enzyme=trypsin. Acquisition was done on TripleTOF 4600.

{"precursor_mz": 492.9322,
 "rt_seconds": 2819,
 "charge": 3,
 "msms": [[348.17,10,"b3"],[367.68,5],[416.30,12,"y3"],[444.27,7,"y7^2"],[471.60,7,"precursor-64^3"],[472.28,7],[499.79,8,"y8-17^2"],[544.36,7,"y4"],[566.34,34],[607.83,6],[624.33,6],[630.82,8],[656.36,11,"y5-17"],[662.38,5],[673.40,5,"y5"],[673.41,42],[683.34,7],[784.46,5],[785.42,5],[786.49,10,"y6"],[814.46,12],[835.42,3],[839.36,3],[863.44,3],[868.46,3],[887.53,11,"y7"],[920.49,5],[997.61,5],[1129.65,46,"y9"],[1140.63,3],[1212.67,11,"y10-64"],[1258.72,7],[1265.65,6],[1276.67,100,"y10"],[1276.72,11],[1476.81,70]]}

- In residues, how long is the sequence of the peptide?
  Its length is 12 residues.

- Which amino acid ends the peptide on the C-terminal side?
  Arginine, R.

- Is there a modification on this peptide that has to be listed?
  Yes, it has oxidation on M3.

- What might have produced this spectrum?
  #1 SIM(+15.99)NQTLEQIKR - 99%

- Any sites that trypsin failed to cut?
  1; cleavage was missed after K11.

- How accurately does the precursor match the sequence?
  The mass error is -1.2 ppm, as the calculated m/z is 492.9328.

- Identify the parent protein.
  Small ribosomal subunit protein uS7m (mrps7, Q6DDY9), residues 100 to 111; it is shared, with other genes numbering 1.